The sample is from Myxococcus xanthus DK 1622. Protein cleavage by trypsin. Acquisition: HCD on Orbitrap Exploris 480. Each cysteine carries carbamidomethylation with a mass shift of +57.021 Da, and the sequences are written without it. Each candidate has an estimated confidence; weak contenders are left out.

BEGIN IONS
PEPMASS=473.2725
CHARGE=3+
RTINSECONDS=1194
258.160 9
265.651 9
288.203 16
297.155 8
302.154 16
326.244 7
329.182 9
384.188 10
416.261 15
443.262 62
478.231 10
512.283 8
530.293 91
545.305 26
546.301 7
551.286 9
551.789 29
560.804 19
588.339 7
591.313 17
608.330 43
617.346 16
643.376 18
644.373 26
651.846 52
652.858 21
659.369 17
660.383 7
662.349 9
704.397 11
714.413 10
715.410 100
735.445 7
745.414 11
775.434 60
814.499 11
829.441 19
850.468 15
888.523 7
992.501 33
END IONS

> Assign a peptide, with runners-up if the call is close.
  LALKYDAISPQAK (0.99)

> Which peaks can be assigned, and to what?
[(443.262, "y4"), (530.293, "y5"), (265.651, "y5(2+)"), (643.376, "y6"), (714.413, "y7"), (829.441, "y8"), (992.501, "y9"), (560.804, "y10(2+)"), (617.346, "y11(2+)"), (652.858, "y12(2+)"), (704.397, "b6"), (775.434, "b7"), (888.523, "b8"), (329.182, "y3-NH3"), (512.283, "y5-H2O"), (297.155, "int(PQA)"), (384.188, "int(SPQA)"), (478.231, "int(KYDA)")]

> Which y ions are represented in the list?
y4, y5, y6, y7, y8, y9, y10, y11 and y12.